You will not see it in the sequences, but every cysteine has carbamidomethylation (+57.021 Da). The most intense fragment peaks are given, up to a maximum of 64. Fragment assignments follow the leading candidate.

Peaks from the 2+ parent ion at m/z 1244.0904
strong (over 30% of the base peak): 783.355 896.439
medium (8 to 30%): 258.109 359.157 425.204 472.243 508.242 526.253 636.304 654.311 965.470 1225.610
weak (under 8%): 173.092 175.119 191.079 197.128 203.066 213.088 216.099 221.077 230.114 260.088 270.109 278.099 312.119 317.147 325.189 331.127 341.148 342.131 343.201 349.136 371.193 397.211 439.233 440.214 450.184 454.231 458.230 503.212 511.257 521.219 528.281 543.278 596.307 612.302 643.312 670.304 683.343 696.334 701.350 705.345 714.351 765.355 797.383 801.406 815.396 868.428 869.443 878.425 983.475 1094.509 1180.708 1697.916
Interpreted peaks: y(2) 221.077; y(3) 278.099; y(4) 349.136; y(5) 450.184; y(6) 521.219; b(3) 312.119; b(4) 425.204; b(5) 526.253; b(6) 654.311; b(7) 783.355; b(8) 896.439; b(9) 983.475; y(2)-18 203.066; y(3)-18 260.088; y(4)-18 331.127; y(6)-18 503.212; b(5)-18 508.242; b(6)-18 636.304; b(8)-18 878.425; b(10)-18 1094.509; a(4) 397.211; internal AT 173.092; internal GAS 216.099; internal TQ 230.114; internal QE 258.109; internal TAGS 317.147; internal ITQ-18 325.189; internal TQE-18 341.148; internal ITQ 343.201; internal TQE 359.157; internal QEI 371.193; internal EITQ 472.243
Peptide: (pyro)-QAEITQEISEIVGGASALADATAGSD [very strong]
Modified residues: cyclisation to pyroglutamate on the N-terminus | Formula: C103H167N27O44 | Calculated monoisotopic mass: 2486.1660 Da | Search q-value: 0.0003 | Organism: Streptomyces rimosus | Neutral mass: 2486.166 Da

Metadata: The material is from Streptomyces rimosus subsp. rimosus. Sample details: material: cells. Enzyme: trypsin. The experiment used Q Exactive HF as its mass spectrometer. Charge deconvolution was applied to those fragments whose charge was readable.